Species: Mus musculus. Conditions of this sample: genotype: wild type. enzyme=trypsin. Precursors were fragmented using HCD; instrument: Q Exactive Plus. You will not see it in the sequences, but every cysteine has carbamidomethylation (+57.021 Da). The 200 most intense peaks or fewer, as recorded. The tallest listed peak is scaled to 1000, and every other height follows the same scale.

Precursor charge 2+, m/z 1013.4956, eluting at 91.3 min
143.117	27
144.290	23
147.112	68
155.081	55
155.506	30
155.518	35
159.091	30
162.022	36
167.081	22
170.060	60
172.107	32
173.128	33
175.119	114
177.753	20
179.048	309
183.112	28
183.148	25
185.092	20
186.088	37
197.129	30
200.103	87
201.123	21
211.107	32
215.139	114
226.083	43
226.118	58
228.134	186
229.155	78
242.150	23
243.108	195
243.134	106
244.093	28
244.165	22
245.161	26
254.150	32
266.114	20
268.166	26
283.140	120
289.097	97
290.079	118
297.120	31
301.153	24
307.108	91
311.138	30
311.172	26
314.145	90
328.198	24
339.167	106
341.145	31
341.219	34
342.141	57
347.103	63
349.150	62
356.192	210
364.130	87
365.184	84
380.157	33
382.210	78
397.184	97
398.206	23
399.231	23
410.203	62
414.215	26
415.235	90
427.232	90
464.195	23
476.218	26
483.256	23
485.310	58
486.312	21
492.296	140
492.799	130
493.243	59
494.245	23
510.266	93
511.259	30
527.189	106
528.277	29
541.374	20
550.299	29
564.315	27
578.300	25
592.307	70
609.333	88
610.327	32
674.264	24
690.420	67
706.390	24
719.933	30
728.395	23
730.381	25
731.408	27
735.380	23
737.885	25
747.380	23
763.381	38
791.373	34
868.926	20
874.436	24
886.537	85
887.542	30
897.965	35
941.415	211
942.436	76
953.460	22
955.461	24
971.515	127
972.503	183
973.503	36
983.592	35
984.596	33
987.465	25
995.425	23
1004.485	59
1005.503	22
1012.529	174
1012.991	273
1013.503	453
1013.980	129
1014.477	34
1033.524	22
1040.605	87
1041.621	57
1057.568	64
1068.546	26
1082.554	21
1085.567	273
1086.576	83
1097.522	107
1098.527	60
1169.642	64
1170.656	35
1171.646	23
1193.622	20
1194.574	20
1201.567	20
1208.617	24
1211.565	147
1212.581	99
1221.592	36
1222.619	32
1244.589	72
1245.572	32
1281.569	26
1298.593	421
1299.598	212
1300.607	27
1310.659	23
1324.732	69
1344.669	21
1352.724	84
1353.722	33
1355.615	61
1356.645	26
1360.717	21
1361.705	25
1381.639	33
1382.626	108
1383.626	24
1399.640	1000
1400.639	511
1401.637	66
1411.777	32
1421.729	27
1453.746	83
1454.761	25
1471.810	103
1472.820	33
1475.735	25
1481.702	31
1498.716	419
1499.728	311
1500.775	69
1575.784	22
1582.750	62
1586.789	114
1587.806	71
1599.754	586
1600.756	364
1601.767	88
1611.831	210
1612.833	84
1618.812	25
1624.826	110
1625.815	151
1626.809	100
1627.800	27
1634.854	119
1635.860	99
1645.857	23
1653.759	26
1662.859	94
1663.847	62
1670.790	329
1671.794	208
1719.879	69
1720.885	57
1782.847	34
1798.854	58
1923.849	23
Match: LNQATVTSNRPGLFYGQC, probability 0.99
PTMs: only the fixed ones
Chemical formula: C87H136N26O28S
Error: +1.4 ppm
Intensity explained: 58%
Cleavages seen: 14 of 17
Precursor neutral mass: 2024.977 Da
Cleavage: one end was not made by the enzyme
Peak identities: int. PG at 155.081 | int. QA-CO at 172.107 | int. TV-CO at 173.128 | y1 at 179.048 | int. TV-H2O at 183.112 | int. GQ at 186.088 | int. QA at 200.103 | int. TV at 201.123 | b2-NH3 at 211.107 | b2 at 228.134 | int. NQ at 243.108 | int. PGL at 268.166 | int. QAT-H2O at 283.140 | y2-H2O at 289.097 | y2-NH3 at 290.079 | int. QAT at 301.153 | y2 at 307.108 | int. FY at 311.138 | int. NQA at 314.145 | a3 at 328.198 | b3-NH3 at 339.167 | y3-NH3 at 347.103 | int. YGQ at 349.150 | b3 at 356.192 | y3 at 364.130 | a4 at 399.231 | b4-NH3 at 410.203 | int. PGLF at 415.235 | b4 at 427.232 | b5-H2O at 510.266 | y4 at 527.189 | b5 at 528.277 | int. PGLFY at 578.300 | b6-H2O at 609.333 | y5 at 674.264 | b7 at 728.395 | y14-H2O²⁺ at 791.373 | y8 at 941.415 | precursor-H2O²⁺ at 1004.485 | a10 at 1057.568 | b10-NH3 at 1068.546 | b10 at 1085.567 | b10 13C at 1086.576 | y9 at 1097.522 | y9 13C at 1098.527 | y10 at 1211.565 | b12-NH3 at 1222.619 | y11-NH3 at 1281.569 | y11 at 1298.593 | y11 13C at 1299.598 | y11 13C2 at 1300.607 | a13 at 1324.732 | b13 at 1352.724 | b13 13C at 1353.722 | y12-H2O at 1381.639 | y12-NH3 at 1382.626 | y12-NH3 13C at 1383.626 | y12 at 1399.640 | y12 13C at 1400.639 | y12 13C2 at 1401.637 | y13 at 1498.716 | y13 13C at 1499.728 | y14 at 1599.754 | y14 13C at 1600.756 | y14 13C2 at 1601.767 | a15 at 1634.854 | a15 13C at 1635.860 | y15-NH3 at 1653.759 | b15 at 1662.859 | y15 at 1670.790 | y15 13C at 1671.794 | b16 at 1719.879 | b16 13C at 1720.885 | y16 at 1798.854